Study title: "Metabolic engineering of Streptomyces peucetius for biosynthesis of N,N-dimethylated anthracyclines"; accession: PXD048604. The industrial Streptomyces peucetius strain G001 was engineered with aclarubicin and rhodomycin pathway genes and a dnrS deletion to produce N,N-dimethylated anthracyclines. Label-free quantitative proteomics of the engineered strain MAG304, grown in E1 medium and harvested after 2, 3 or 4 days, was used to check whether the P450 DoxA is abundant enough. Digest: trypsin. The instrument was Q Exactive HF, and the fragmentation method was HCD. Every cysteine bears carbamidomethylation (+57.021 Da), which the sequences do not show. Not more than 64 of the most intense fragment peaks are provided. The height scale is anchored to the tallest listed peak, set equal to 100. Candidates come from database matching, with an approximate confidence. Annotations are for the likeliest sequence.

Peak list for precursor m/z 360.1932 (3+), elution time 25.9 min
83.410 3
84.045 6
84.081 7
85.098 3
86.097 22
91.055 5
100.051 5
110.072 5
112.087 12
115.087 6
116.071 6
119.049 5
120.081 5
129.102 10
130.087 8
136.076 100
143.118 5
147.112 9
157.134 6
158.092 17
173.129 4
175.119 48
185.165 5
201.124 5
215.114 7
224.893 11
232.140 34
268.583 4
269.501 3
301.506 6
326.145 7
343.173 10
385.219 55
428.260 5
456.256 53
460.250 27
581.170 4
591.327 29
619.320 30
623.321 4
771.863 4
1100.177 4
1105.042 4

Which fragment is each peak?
{"175.12": "y1 +R", "232.14": "y2 +G", "460.25": "y4 +VE", "623.32": "y5 +Y", "385.22": "b3 +RLD", "456.26": "b4 +A", "619.32": "b5 +Y", "158.09": "y1-NH3", "215.11": "y2-NH3", "343.17": "y3-H2O", "428.26": "a4", "591.33": "a5", "84.05": "imm E-H2O", "86.10": "imm L/I", "112.09": "imm R-NH3", "136.08": "imm Y"}

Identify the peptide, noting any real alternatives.
RLDAYVEGR (prob. 0.99)

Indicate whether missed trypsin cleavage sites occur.
missed=1; after R1.

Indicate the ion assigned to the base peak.
m/z 136.076 = imm Y; the immonium ion of tyrosine.